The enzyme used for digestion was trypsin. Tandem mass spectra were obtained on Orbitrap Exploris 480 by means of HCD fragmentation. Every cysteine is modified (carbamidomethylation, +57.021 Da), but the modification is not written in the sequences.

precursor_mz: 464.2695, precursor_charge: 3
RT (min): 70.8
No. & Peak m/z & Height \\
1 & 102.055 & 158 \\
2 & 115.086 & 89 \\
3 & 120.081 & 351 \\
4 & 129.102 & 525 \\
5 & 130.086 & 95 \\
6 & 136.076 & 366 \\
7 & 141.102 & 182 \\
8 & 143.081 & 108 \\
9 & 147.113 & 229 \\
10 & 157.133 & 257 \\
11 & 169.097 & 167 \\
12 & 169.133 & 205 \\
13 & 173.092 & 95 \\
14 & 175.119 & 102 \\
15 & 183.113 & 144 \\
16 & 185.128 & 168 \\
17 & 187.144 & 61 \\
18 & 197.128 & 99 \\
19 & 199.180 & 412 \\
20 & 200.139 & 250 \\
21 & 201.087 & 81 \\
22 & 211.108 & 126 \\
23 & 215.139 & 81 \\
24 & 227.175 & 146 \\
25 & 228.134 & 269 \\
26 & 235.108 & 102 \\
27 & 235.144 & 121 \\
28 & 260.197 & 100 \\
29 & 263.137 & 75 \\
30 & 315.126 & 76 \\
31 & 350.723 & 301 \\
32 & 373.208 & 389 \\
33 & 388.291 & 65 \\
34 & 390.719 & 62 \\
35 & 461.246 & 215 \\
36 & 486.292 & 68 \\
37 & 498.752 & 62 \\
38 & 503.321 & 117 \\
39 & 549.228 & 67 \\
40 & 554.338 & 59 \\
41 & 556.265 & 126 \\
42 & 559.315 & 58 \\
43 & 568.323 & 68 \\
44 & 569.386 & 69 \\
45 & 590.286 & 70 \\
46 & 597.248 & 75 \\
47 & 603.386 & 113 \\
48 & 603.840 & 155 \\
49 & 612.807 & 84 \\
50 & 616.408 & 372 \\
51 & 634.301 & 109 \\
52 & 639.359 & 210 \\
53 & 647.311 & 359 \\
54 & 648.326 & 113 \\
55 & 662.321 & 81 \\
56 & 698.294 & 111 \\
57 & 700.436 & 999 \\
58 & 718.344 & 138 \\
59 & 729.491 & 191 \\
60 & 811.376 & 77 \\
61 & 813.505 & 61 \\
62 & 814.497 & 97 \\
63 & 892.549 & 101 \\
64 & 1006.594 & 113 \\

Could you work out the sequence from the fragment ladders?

The precursor at m/z 464.2695, charge 3+, has a neutral mass of 1389.787 Da.

Reading from the C-terminal end, the y series starts at water plus a proton (19.018):
y1 147.113: +128.095 = K
y2 260.197: +113.084 = L/I
y3 388.291: +128.094 = K
y4 503.321: +115.030 = D
y5 616.408: +113.087 = L/I
y6 729.491: +113.083 = L/I
y7 892.549: +163.058 = Y
y8 1006.594: +114.045 = N
Final y -> MH+: 384.20 = a gap of unknown composition

b-ion series, N-terminus onward, starting at 1.007 (a proton):
b2 185.128: +184.121 = a gap (could be A + L/I, in either order)
b? 662.321: +477.193 = a gap of unknown composition

Joining the ladders at b 185.128 and y 1006.594: 200.08 = a gap (could be A + E, in either order)

From these steps alone: {184.121}{200.08}NYLLDKLK. Mass does not tell L from I, so L stands for either.

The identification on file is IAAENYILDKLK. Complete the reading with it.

Gap 184.121 -> IA (184.121)
Gap 200.08 -> AE (200.080)
Total: 1389.787 Da calculated, 1389.787 Da from the precursor.

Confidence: secure
Interpreted peaks: 129.10 (y1-H2O), 616.41 (y5), 136.08 (Y immonium), 157.13 (a2), 147.11 (y1), 639.36 (y11++), 729.49 (y6), 185.13 (b2), 102.06 (E immonium), 603.84 (y10++), 503.32 (y4), 1006.59 (y8), 892.55 (y7), 260.20 (y2), 130.09 (y1-NH3), 662.32 (b6), 486.29 (y4-NH3), 568.32 (y9++), 388.29 (y3), 559.32 (y9-H2O++)
Another precursor seems to contribute: NLLTSFAGESQAR, 3+, precursor 465.24. Ions: 175.12 (y1), 228.13 (b2), 461.25 (y4), 590.29 (y5), 647.31 (y6), 718.34 (y7)